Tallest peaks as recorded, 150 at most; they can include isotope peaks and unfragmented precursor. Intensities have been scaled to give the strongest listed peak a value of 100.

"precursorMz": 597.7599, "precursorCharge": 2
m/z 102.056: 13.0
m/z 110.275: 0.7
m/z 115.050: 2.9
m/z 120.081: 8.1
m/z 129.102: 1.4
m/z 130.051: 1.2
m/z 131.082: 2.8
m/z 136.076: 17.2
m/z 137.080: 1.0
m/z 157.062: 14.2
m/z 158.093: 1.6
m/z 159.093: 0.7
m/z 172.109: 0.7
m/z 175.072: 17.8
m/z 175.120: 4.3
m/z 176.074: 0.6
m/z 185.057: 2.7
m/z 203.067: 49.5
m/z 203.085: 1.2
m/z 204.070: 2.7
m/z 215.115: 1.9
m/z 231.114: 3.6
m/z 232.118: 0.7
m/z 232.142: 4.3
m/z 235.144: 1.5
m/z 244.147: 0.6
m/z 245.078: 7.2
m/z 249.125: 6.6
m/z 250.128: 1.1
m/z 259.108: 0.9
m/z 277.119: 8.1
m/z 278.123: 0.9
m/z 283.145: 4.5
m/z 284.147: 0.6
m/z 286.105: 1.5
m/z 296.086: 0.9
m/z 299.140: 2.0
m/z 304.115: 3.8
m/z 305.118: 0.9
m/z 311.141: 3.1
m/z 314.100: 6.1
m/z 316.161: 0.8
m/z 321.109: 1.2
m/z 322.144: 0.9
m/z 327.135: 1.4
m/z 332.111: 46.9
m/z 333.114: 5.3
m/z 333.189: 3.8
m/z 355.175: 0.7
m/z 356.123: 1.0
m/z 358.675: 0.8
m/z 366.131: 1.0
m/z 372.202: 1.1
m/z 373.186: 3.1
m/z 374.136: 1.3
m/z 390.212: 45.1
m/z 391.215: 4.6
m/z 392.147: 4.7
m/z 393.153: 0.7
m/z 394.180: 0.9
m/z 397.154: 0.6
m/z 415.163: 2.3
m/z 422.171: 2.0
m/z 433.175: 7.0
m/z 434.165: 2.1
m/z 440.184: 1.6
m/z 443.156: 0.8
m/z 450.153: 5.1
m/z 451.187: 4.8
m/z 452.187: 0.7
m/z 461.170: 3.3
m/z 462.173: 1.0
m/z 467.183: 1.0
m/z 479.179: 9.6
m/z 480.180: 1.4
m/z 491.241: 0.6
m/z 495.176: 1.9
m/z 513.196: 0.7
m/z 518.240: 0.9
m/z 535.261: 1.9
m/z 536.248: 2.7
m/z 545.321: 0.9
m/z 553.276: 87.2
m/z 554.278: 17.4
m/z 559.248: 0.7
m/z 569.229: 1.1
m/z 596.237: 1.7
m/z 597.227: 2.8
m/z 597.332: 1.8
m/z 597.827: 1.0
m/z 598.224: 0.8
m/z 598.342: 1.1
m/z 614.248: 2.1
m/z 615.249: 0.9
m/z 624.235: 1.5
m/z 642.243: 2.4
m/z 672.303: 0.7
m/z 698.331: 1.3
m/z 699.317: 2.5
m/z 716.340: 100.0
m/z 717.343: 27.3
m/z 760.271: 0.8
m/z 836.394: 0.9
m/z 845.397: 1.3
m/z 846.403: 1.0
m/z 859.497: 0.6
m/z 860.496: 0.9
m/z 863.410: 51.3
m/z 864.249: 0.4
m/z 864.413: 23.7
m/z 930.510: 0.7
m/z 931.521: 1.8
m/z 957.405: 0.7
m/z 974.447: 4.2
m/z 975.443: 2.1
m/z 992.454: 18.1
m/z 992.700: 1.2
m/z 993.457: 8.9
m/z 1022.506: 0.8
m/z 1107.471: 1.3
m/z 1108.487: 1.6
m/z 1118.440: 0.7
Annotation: y(1) +R 175.120; y(2) +G 232.142; y(3) +T 333.189; y(4) +G 390.212; y(5) +Y 553.276; y(6) +Y 716.340; y(6)++ 358.675; y(7) +F 863.410; y(8) +E 992.454; y(9) +D 1107.471; b(2) +SD 203.067; b(3) +E 332.111; b(4) +F 479.179; b(5) +Y 642.243; y(1)-NH3 158.093; y(2)-NH3 215.115; y(3)-NH3 316.161; y(4)-H2O 372.202; y(4)-NH3 373.186; y(5)-H2O 535.261; y(5)-NH3 536.248; y(6)-H2O 698.331; y(6)-NH3 699.317; y(7)-H2O 845.397; y(8)-H2O 974.447; b(2)-H2O 185.057; b(3)-H2O 314.100; b(4)-H2O 461.170; b(5)-H2O 624.235; a(2) 175.072; a(3) 304.115; a(4) 451.187; a(5) 614.248; int DE 245.078; int EF-CO 249.125; int EF-H2O 259.108; int EF 277.119; int FY-CO 283.145; int YY-CO 299.140; int FY 311.141; int YGT 322.144; int YY 327.135; int DEF-H2O 374.136; int DEF 392.147; int EFY-H2O 422.171; int EFY 440.184; imm(E) 102.056; imm(F) 120.081; imm(Y) 136.076; imm(Y) 13C 137.080; a(2) 13C 176.074; b(2) 13C 204.070; int EF-CO 13C 250.128; int EF 13C 278.123; int FY-CO 13C 284.147; a(3) 13C 305.118; b(3) 13C 333.114; y(4) 13C 391.215; int DEF 13C 393.153; a(4) 13C 452.187; b(4)-H2O 13C 462.173; b(4) 13C 480.180; y(5) 13C 554.278; a(5) 13C 615.249; y(6) 13C 717.343; y(7)-H2O 13C 846.403; y(7) 13C 864.413; y(8)-H2O 13C 975.443; y(8) 13C 993.457
Possible sequences:
1. SDEFYYGTGR, 0.99
Monoisotopic mass: 1193.4989 Da; Precursor mass error: +5.3 ppm; Matched intensity: 89%; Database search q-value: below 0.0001; From protein: Small ribosomal subunit protein uS9 (rpsI, A0A4P6HSB2); Residues the ladder does not order: none

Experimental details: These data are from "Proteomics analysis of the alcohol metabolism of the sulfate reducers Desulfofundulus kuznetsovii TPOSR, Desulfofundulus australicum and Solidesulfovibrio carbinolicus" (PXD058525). Sample conditions: material: cells; genotype: wild type; treatment: electron donor: ethanol; dose: 20 mM; medium: sulfate basal medium with cobalt and vitamin B12; time: mid-exponential phase. Cleavage enzyme: trypsin. MS2 spectra: HCD, acquired on Orbitrap Exploris 480.